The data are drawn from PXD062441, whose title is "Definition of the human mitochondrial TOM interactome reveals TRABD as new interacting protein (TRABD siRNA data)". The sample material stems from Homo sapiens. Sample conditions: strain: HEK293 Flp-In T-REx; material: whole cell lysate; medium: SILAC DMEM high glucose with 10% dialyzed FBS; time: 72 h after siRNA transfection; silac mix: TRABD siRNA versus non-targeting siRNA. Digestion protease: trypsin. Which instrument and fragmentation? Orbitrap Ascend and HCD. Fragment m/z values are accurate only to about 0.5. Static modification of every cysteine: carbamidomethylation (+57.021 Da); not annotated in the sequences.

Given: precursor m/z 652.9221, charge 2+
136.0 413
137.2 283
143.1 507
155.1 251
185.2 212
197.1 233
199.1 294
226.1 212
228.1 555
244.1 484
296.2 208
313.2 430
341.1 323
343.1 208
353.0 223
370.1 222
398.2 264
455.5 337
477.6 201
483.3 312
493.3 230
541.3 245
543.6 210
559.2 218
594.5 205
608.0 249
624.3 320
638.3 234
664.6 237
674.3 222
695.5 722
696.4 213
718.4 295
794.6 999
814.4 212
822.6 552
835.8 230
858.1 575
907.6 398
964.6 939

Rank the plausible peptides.
GLGLGIVAGSLLVK(+8), 0.99

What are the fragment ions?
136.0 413 unassigned
137.2 283 unassigned
143.1 507 a(2)
155.1 251 y(1)
185.2 212 unassigned
197.1 233 unassigned
199.1 294 unassigned
226.1 212 unassigned
228.1 555 b(3)
244.1 484 unassigned
296.2 208 unassigned
313.2 430 a(4)
341.1 323 b(4)
343.1 208 unassigned
353.0 223 unassigned
370.1 222 a(5)
398.2 264 b(5)
455.5 337 unassigned
477.6 201 unassigned
483.3 312 a(6) or y(10) 2+
493.3 230 b(6)-H2O
541.3 245 unassigned
543.6 210 unassigned
559.2 218 unassigned
594.5 205 unassigned
608.0 249 unassigned
624.3 320 y(6) or y(13) 2+
638.3 234 unassigned
664.6 237 unassigned
674.3 222 unassigned
695.5 722 y(7)
696.4 213 y(7) isotope
718.4 295 unassigned
794.6 999 y(8)
814.4 212 unassigned
822.6 552 unassigned
835.8 230 unassigned
858.1 575 unassigned
907.6 398 y(9)
964.6 939 y(10)

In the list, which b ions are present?
b3, b4 and b5.

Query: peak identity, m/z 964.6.
What appears at m/z 964.6 is y(10), namely the last 10 residues (GIVAGSLLVK), charge 1+.

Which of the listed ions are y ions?
y1, y7, y8, y9 and y10.

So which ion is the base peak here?
m/z: 794.6 | Ion: y(8) | Description: the last 8 residues (VAGSLLVK), charge 1+